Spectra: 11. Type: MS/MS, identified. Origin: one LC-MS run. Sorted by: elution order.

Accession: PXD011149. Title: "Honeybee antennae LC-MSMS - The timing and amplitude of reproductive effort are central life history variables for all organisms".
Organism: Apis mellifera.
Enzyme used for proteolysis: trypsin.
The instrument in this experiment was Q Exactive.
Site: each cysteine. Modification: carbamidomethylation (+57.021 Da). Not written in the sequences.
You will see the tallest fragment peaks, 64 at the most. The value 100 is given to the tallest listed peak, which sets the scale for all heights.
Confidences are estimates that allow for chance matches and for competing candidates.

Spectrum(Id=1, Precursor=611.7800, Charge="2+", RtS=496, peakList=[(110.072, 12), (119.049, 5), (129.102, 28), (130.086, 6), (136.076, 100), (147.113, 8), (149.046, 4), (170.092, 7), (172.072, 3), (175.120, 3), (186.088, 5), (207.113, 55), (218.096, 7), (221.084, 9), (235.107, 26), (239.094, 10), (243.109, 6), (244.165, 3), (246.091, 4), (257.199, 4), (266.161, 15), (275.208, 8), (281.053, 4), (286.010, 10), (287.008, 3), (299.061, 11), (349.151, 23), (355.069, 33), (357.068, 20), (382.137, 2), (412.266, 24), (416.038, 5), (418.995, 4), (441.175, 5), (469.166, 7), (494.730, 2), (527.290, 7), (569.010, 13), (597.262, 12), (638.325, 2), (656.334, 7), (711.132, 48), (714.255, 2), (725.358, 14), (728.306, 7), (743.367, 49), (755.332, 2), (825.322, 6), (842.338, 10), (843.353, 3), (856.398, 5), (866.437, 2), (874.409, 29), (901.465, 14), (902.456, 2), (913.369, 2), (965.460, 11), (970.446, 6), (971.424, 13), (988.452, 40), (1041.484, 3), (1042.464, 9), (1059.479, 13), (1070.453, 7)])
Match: YANMSEDHKK (99%)
Ion assignments: immonium H at 110.072, y1-H2O at 129.102, y1-NH3 at 130.086, immonium Y at 136.076, y1 at 147.113, AN internal at 186.088, a2 at 207.113, NM-CO internal at 218.096, b2 at 235.107, NM internal at 246.091, y2-H2O at 257.199, HK internal at 266.161, y2 at 275.208, b3 at 349.151, EDH internal at 382.137, y3 at 412.266, SEDH internal at 469.166, y8^2 at 494.730, y4 at 527.290, y5-H2O at 638.325, y5 at 656.334, y6-H2O at 725.358, y6 at 743.367, y7-H2O at 856.398, y7 at 874.409, y8-H2O at 970.446, y8-NH3 at 971.424, y8 at 988.452, y9-H2O at 1041.484, y9-NH3 at 1042.464, y9 at 1059.479

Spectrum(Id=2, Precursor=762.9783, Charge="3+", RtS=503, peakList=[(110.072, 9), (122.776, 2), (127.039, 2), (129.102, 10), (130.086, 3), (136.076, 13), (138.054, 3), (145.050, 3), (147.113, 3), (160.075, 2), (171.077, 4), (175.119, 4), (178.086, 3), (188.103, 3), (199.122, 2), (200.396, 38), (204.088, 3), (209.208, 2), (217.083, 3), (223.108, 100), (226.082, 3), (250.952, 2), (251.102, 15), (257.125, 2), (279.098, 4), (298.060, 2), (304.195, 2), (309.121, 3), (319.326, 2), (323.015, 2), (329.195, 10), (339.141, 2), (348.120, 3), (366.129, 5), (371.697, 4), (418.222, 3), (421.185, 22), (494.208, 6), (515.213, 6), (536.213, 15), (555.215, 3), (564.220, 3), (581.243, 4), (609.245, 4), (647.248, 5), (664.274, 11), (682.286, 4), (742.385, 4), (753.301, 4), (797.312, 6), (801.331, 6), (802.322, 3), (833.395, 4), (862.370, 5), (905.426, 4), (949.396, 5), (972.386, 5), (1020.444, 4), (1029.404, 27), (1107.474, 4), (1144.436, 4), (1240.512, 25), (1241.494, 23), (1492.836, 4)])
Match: SYDTSGGHNQPNGGGGHQDGGCK (90%)
Ion assignments: immonium H at 110.072, y1-H2O at 129.102, y1-NH3 at 130.086, immonium Y at 136.076, y1 at 147.113, DT internal at 217.083, a2 at 223.108, b2 at 251.102, YD internal at 279.098, SGGH internal at 339.141, b3-H2O at 348.120, b3 at 366.129, y4 at 421.185, y11^2 at 515.213, y5 at 536.213, b11-NH3^2 at 564.220, y6-NH3 at 647.248, y6 at 664.274, y7 at 801.331, y10 at 972.386, y11 at 1029.404, y13 at 1240.512, b12-NH3 at 1241.494

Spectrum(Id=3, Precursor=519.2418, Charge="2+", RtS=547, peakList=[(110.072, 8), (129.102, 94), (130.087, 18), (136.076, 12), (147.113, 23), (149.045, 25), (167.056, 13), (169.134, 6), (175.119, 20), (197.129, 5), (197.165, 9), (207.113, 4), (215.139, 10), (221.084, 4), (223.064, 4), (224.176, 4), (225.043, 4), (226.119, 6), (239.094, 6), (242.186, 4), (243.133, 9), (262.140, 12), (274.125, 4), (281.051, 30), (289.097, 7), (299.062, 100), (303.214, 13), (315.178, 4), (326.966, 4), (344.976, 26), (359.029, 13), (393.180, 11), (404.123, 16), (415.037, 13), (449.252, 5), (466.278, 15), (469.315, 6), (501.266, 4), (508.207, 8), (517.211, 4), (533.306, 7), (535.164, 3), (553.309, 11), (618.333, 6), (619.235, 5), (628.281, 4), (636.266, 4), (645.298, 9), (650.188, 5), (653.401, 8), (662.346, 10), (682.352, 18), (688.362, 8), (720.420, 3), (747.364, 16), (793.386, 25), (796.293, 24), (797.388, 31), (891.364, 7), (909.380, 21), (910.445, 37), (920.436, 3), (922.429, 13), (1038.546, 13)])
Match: KLCQDMDK (99%)
Ion assignments: y1-H2O at 129.102, y1-NH3 at 130.087, y1 at 147.113, b2-H2O at 224.176, b2 at 242.186, y2 at 262.140, y3 at 393.180, y4 at 508.207, y5-NH3 at 619.235, b5-NH3 at 628.281, y5 at 636.266, b5 at 645.298, y6 at 796.293, b7 at 891.364, y7 at 909.380

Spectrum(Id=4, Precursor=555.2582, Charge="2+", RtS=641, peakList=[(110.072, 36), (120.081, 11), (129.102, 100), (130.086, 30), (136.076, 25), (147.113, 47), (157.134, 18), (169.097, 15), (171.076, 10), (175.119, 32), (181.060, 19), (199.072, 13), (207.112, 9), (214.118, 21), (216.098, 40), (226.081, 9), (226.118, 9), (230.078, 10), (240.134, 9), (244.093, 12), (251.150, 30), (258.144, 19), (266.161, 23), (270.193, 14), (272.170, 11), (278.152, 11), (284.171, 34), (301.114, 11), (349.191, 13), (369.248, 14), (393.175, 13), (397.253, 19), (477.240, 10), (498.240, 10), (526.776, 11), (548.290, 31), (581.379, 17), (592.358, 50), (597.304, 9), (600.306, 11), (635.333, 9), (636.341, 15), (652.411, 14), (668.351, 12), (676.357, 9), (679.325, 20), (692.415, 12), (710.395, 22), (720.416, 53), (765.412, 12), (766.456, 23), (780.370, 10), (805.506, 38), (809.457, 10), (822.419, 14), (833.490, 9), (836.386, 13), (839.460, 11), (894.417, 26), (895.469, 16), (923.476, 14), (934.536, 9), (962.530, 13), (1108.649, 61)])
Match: SQNTMAQAMK (99%)
Ion assignments: y1-H2O at 129.102, y1-NH3 at 130.086, y1 at 147.113, b2-NH3 at 199.072, b2 at 216.098, y2 at 278.152, y3 at 349.191, y4 at 477.240, y5 at 548.290, y6 at 679.325, y7 at 780.370, y8 at 894.417
Further peaks fit a co-eluting peptide: VNENAAIIHK (2+, m/z 554.81): b2 at 214.118, y2 at 284.171, y3 at 397.253, y5 at 581.379, y6 at 652.411, y7 at 766.456

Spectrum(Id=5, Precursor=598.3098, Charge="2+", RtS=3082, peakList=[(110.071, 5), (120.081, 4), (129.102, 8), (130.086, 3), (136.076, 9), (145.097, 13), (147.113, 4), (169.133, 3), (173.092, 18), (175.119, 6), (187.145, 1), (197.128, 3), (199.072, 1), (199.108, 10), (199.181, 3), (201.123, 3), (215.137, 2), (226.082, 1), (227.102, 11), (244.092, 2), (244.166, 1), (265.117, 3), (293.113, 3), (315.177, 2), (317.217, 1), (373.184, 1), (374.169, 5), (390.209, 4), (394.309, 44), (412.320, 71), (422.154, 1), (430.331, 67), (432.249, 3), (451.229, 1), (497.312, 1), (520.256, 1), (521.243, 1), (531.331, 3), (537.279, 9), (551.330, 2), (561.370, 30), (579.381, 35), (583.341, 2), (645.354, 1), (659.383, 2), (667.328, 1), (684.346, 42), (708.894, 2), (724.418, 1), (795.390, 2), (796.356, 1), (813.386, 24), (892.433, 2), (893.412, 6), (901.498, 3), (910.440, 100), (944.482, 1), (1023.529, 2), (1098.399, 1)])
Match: TAIPEFFTNR (99%)
Ion assignments: immonium F at 120.081, a2 at 145.097, b2 at 173.092, y1 at 175.119, y3-NH3 at 373.184, PEF internal at 374.169, y3 at 390.209, y4-NH3 at 520.256, y4 at 537.279, y5 at 684.346, y6-NH3 at 796.356, y6 at 813.386, y7-H2O at 892.433, y7-NH3 at 893.412, y7 at 910.440, y8 at 1023.529

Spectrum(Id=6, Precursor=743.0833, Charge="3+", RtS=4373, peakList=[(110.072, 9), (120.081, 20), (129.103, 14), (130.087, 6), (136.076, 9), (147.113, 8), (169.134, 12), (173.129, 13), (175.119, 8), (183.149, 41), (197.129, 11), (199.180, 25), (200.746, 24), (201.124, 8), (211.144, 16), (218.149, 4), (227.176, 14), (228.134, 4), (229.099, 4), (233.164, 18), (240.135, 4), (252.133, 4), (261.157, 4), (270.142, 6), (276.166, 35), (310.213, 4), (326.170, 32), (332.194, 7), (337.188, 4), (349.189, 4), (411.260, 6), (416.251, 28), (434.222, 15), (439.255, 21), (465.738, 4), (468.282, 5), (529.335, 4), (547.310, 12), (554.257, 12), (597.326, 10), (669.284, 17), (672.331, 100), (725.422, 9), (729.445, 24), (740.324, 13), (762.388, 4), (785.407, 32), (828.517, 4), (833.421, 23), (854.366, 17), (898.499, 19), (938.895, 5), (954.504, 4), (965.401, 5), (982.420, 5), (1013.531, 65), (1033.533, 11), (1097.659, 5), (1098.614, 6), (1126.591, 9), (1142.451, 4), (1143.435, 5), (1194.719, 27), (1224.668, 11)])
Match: LSPDGILHEAPPATVSLLPTAK (90%)
Ion assignments: immonium H at 110.072, y1-H2O at 129.103, y1-NH3 at 130.087, y1 at 147.113, a2 at 173.129, b2 at 201.124, y2 at 218.149, y4 at 416.251, y5 at 529.335, y7 at 729.445, y8 at 828.517, b10 at 1033.533, y11 at 1097.659, y12 at 1194.719
Further peaks fit a co-eluting peptide: FIPIDILPNEAGGK (2+, m/z 742.41): y3 at 261.157, y4 at 332.194, y7 at 672.331, y9 at 898.499, y10 at 1013.531

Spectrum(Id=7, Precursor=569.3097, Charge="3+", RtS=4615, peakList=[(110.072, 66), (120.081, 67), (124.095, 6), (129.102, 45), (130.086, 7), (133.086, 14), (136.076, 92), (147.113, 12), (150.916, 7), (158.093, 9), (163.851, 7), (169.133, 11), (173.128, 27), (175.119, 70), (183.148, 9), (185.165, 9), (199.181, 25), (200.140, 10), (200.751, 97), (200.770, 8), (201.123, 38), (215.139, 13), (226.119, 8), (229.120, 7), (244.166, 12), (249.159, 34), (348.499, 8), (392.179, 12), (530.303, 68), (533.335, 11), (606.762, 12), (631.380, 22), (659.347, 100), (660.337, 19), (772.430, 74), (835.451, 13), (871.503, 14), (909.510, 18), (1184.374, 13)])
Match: YLDLGTATVLENQLR (90%)
Ion assignments: immonium Y at 136.076, y1-NH3 at 158.093, TV-CO internal at 173.128, y1 at 175.119, TV internal at 201.123, LD internal at 229.120, a2 at 249.159, b3 at 392.179, y4 at 530.303, y5 at 659.347, y6 at 772.430, y7 at 871.503

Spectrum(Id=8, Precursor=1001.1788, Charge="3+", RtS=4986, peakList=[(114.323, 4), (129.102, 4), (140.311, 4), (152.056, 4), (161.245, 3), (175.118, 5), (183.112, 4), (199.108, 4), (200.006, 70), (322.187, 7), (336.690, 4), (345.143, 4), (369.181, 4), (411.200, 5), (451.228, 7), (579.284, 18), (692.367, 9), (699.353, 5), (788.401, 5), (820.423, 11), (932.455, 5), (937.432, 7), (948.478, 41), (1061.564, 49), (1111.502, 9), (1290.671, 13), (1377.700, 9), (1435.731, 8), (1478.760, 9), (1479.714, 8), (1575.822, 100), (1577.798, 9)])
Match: SSPANQSEQISLLAPTSTQIQQIQEFR (90%)
Ion assignments: y1 at 175.118, PT internal at 199.108, y2 at 322.187, y3 at 451.228, y4 at 579.284, y5 at 692.367, y13^2 at 788.401, y6 at 820.423, y7 at 948.478, y8 at 1061.564, b11-H2O at 1111.502, y10 at 1290.671, y11 at 1377.700, y12 at 1478.760, y13 at 1575.822

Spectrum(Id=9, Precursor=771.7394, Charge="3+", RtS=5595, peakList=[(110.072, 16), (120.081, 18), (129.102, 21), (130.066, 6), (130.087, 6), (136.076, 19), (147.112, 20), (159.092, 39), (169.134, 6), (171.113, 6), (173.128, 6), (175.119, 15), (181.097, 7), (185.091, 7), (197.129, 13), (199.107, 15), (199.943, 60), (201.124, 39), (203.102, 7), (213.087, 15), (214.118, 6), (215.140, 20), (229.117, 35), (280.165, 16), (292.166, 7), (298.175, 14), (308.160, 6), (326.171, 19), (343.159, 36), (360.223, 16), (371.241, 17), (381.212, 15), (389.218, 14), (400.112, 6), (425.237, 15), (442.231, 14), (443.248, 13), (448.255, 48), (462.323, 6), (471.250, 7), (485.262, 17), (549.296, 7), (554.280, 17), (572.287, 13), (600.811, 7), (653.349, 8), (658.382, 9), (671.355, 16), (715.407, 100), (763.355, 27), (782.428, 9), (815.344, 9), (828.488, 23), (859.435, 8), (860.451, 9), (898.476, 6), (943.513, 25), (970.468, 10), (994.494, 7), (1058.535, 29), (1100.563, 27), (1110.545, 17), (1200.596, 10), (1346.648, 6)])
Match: ETIVEVPTVTWDDIGGLQNVK (99%)
Ion assignments: y1-H2O at 129.102, y1-NH3 at 130.087, y1 at 147.112, immonium W at 159.092, a2 at 203.102, b2-H2O at 213.087, VPT-H2O internal at 280.165, VPT internal at 298.175, b3-H2O at 326.171, DIGG internal at 343.159, y3 at 360.223, b4-H2O at 425.237, b4 at 443.248, y4-NH3 at 471.250, b5-H2O at 554.280, b5 at 572.287, b6-H2O at 653.349, y6 at 658.382, b6 at 671.355, y7 at 715.407, y8 at 828.488, y9 at 943.513, y10 at 1058.535

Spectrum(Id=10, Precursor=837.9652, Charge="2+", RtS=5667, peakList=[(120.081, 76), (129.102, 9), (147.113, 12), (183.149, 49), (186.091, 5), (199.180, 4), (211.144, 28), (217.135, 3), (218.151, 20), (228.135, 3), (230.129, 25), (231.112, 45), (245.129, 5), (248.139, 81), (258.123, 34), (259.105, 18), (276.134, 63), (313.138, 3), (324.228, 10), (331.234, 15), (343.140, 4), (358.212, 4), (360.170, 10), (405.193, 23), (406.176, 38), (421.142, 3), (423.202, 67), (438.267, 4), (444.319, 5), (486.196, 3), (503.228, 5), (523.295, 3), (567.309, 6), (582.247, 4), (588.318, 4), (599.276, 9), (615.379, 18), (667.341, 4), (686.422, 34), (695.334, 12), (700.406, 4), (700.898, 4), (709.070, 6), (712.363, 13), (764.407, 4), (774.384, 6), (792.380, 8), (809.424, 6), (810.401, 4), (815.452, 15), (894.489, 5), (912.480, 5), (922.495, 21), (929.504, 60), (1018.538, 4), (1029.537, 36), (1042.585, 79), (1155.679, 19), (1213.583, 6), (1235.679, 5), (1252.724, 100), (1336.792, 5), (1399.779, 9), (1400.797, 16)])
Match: QFFPILNEAGNILAK (99%)
Ion assignments: immonium F at 120.081, y1-H2O at 129.102, y1 at 147.113, PI-CO internal at 183.149, PI internal at 211.144, FP-CO internal at 217.135, y2 at 218.151, LN internal at 228.135, FP internal at 245.129, a2 at 248.139, b2-H2O at 258.123, b2-NH3 at 259.105, b2 at 276.134, PIL internal at 324.228, y3 at 331.234, FPI internal at 358.212, b3-H2O at 405.193, b3-NH3 at 406.176, b3 at 423.202, PILN internal at 438.267, y4 at 444.319, b4-NH3 at 503.228, PILNE internal at 567.309, y6 at 615.379, y7 at 686.422, y13^2 at 700.406, y8 at 815.452, y9-NH3 at 912.480, y9 at 929.504, y10 at 1042.585, y11 at 1155.679, b11-H2O at 1213.583, y12-NH3 at 1235.679, y12 at 1252.724, y13 at 1399.779

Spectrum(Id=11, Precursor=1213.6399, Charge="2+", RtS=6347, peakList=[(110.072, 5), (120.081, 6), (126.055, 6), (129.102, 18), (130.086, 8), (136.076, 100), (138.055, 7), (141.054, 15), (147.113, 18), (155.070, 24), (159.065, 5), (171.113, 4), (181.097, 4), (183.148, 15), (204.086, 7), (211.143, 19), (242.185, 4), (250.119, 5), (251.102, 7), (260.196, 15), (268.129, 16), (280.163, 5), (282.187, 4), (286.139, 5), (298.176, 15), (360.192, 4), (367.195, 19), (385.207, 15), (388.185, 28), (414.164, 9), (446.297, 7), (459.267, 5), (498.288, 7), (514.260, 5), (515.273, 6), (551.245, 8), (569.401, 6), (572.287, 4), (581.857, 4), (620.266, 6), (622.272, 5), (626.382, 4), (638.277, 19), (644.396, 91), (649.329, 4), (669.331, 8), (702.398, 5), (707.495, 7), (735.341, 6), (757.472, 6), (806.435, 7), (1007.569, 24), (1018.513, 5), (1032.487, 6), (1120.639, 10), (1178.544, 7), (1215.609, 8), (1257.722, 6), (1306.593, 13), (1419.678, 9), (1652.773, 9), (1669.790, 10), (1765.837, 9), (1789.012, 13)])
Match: [Gln->pyro-Glu]-QIYYSPLSSFHLYSIPTSVLK (99%)
Ion assignments: immonium H at 110.072, immonium F at 120.081, y1-H2O at 129.102, y1-NH3 at 130.086, immonium Y at 136.076, y1 at 147.113, PL-CO internal at 183.148, PL internal at 211.143, y2-H2O at 242.185, YS internal at 251.102, y2 at 260.196, PTS-H2O internal at 268.129, SPL-H2O internal at 280.163, PTS internal at 286.139, SPL internal at 298.176, a3 at 360.192, SPLS internal at 385.207, b3 at 388.185, YYS internal at 414.164, y4 at 446.297, PTSVL internal at 498.288, b4 at 551.245, b5-H2O at 620.266, y6-H2O at 626.382, b5 at 638.277, y6 at 644.396, PLSSFH internal at 669.331, b6 at 735.341, y7 at 757.472, y9 at 1007.569, y10 at 1120.639, y11 at 1257.722, b11 at 1306.593, b12 at 1419.678, b14-NH3 at 1652.773, b14 at 1669.790, b15-NH3 at 1765.837, y16 at 1789.012